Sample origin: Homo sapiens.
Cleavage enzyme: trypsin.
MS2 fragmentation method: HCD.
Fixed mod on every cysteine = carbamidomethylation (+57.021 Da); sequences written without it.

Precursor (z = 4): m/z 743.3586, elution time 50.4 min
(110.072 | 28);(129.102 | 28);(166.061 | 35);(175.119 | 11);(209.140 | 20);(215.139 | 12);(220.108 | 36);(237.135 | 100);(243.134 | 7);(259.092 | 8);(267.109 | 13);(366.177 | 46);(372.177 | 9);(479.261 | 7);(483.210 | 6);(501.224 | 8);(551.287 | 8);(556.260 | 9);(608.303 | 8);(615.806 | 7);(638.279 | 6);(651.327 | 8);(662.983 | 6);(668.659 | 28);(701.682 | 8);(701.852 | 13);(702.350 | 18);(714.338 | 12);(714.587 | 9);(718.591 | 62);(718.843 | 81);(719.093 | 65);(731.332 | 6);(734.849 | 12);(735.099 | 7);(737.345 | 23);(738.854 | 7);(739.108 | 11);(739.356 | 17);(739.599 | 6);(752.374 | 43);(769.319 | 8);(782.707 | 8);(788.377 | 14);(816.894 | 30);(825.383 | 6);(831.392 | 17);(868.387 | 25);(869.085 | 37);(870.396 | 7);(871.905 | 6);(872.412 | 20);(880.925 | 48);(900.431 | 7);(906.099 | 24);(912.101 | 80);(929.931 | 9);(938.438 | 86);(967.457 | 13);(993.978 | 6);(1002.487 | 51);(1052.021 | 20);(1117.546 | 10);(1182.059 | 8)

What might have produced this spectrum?
VHELEEMVKDQETTAEQALEEEARR, 0.99

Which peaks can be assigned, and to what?
175.119 = y1, 551.287 = y9^2+, 615.806 = y10^2+, 651.327 = y11^2+, 701.852 = y12^2+, 752.374 = y13^2+, 816.894 = y14^2+, 880.925 = y15^2+, 938.438 = y16^2+, 1002.487 = y17^2+, 668.659 = y17^3+, 1052.021 = y18^2+, 701.682 = y18^3+, 1117.546 = y19^2+, 1182.059 = y20^2+, 788.377 = y20^3+, 831.392 = y21^3+, 869.085 = y22^3+, 912.101 = y23^3+, 718.591 = y24^4+, 237.135 = b2, 366.177 = b3, 479.261 = b4, 608.303 = b5, 737.345 = b6, 868.387 = b7, 967.457 = b8, 872.412 = y15-17^2+, 929.931 = y16-17^2+, 993.978 = y17-17^2+, 209.140 = a2, 738.854 = parent-18^4+, 739.108 = parent-17^4+, 215.139 = internal-EL-28, 243.134 = internal-EL, 259.092 = internal-EE, 267.109 = internal-HE, 372.177 = internal-ELE, 110.072 = imm(H), 702.350 = y12^2+ 13C, 718.843 = y24^4+ 13C, 719.093 = y24^4+ 13C2, 739.356 = parent-17^4+ 13C